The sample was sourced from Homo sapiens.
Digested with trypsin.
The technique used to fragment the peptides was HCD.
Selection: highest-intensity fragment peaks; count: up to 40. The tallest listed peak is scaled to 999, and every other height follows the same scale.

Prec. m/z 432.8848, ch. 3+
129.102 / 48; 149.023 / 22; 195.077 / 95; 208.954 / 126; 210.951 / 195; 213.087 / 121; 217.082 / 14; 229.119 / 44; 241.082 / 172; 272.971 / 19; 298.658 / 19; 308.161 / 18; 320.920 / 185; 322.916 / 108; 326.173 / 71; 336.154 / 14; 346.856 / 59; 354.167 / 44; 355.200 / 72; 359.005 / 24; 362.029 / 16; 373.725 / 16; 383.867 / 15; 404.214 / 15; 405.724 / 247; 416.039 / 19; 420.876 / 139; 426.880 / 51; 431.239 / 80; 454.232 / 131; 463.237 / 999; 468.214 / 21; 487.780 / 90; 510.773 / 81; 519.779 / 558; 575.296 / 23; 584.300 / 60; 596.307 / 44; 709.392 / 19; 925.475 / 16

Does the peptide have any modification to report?
Yes: oxidation on M8.

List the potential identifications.
EEIDTLKM[+15.9949]SSK (prob. 99%)

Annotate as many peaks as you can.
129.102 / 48 y1-H2O; 149.023 / 22 ?; 195.077 / 95 ?; 208.954 / 126 ?; 210.951 / 195 ?; 213.087 / 121 ?; 217.082 / 14 int(DT); 229.119 / 44 int(ID); 241.082 / 172 b2-H2O; 272.971 / 19 ?; 298.658 / 19 y5++; 308.161 / 18 ?; 320.920 / 185 ?; 322.916 / 108 ?; 326.173 / 71 ?; 336.154 / 14 ?; 346.856 / 59 y9+++; 354.167 / 44 b3-H2O; 355.200 / 72 y6++; 359.005 / 24 ?; 362.029 / 16 ?; 373.725 / 16 y7-CH4SO++; 383.867 / 15 ?; 404.214 / 15 y4-CH4SO; 405.724 / 247 y7++; 416.039 / 19 ?; 420.876 / 139 ?; 426.880 / 51 p-H2O+++; 431.239 / 80 y8-CH4SO++; 454.232 / 131 y8-H2O++; 463.237 / 999 y8++; 468.214 / 21 y4; 487.780 / 90 y9-CH4SO++; 510.773 / 81 y9-H2O++; 519.779 / 558 y9++; 575.296 / 23 y10-H2O++; 584.300 / 60 y10++; 596.307 / 44 y5; 709.392 / 19 y6; 925.475 / 16 y8